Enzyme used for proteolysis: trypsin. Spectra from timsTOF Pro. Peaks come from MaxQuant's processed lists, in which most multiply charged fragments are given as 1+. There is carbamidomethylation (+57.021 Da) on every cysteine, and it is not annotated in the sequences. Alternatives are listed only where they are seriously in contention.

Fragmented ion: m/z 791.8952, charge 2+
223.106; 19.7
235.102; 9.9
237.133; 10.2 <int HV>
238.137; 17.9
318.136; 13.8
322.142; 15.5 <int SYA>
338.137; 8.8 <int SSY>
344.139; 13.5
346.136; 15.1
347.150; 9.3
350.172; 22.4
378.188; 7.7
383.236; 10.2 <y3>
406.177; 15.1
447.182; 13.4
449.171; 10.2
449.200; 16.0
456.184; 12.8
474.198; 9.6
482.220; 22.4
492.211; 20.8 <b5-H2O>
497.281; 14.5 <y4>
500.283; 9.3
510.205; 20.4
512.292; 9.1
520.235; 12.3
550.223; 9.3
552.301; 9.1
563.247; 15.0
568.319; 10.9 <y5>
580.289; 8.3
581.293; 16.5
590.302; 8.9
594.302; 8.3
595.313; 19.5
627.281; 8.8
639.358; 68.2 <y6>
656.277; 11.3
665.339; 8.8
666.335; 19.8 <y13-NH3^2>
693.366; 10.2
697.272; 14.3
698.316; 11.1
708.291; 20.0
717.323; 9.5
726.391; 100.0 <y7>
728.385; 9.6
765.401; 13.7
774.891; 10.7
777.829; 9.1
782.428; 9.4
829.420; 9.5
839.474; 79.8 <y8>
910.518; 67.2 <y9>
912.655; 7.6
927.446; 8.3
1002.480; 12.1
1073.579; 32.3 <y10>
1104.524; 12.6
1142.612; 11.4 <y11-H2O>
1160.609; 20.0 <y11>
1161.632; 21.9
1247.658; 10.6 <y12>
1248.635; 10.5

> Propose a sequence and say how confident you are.
* SFTSSYAISAANHVK [very strong]

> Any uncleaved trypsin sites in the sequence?
Count: 0.

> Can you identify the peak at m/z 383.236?
m/z: 383.236 | Ion: y3 | Description: the last 3 residues (HVK), charge 1+

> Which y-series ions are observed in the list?
y3, y4, y5, y6, y7, y8, y9, y10, y11 and y12.

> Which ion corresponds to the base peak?
m/z 726.391 is assigned as y7, that is, the last 7 residues (SAANHVK), charge 1+.